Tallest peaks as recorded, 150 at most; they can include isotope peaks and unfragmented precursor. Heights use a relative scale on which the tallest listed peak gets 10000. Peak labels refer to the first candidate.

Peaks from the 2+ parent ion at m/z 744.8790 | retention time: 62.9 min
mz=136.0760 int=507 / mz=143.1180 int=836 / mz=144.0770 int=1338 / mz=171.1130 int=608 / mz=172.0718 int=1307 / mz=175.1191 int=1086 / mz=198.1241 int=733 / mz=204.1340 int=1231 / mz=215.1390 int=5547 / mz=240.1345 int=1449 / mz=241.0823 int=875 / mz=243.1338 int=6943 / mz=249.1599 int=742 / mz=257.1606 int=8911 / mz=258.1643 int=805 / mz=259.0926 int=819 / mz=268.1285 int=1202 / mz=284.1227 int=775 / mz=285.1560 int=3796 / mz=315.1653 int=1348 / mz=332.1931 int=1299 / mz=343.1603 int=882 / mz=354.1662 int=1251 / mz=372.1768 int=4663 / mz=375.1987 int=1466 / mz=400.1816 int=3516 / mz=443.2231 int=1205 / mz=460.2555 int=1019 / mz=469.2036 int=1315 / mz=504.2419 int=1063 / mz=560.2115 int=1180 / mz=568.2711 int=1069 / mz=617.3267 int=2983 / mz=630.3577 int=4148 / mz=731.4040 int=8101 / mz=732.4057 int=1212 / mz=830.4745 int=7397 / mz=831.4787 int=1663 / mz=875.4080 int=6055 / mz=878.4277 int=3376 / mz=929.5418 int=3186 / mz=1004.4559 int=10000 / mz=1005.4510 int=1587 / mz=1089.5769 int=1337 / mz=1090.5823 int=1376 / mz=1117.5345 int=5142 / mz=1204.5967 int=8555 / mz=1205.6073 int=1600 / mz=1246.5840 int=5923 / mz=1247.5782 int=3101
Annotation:
a2 257.16
y11 1204.60
y7 731.40
y8 830.47
y6 630.36
b2 285.16
b3 400.18
y9 929.54
y8+i 831.48
y11+i 1205.61
y10+i 1090.58
y3-NH3 315.17
a1 144.08
y10 1089.58
b1 172.07
y3 332.19
y2 204.13
y7+i 732.41
y4-NH3 443.22
b2-NH3 268.13
b4 560.21
y4 460.26
int GL-CO 143.12
a2+i 258.16
int GL 171.11
Likeliest peptide: [Carbamidomethyl]-NLDC[Carbamidomethyl]VVTGLQQGK (confidence 75%)

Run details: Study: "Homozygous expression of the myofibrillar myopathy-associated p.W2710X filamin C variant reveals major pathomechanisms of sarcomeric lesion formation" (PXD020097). The sample was taken from Mus musculus. Laser microdissection of type I and II soleus fiber sarcoplasm; formic acid lysis, reduction/alkylation, tryptic digestion; ~200 ng peptides on UltiMate 3000 nano LC coupled to Q Exactive, label-free DDA; Mascot search, spectral counting. Experimental condition: material: soleus muscle fiber sarcoplasm, laser-microdissected; extract: tryptic digest. The proteins underwent trypsin digestion. The data come from Q Exactive.